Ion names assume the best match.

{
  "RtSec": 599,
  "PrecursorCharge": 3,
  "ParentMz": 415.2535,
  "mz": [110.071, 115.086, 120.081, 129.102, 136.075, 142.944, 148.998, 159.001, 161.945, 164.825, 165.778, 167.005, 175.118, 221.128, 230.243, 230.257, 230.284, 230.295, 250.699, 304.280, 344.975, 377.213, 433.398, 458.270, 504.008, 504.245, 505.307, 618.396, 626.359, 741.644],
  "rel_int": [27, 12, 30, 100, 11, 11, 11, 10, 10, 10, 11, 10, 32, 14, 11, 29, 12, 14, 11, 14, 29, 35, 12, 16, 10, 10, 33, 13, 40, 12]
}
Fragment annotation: y1 (175.118), y3 (377.213), y4 (505.307), y5 (618.396), b4 (458.270), b6 (626.359), b4-NH3²⁺ (221.128)
Putative peptide: LRTSPALKTTR
Chance of being right: 0.99
Modifications: none
Chemical formula: C53H98N18O16
Calculated monoisotopic mass: 1242.7408 Da
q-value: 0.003
Protein match: Centrosomal protein of 170 kDa (CEP170, Q5SW79)
Taxon: Homo sapiens
Residues the ladder does not order: L1-S4, P5-A6

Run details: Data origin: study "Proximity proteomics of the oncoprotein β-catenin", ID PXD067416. Species: Homo sapiens. The sample: strain: HEK293T; material: cells, streptavidin pull-down of biotinylated proteins; treatment: biotin; dose: 500 µM biotin; time: 0.5 h biotin labelling; medium: DMEM with 10% fetal bovine serum. The proteins had been digested by trypsin. The mass spectrometer used was LTQ Orbitrap Velos, with HCD as the fragmentation method.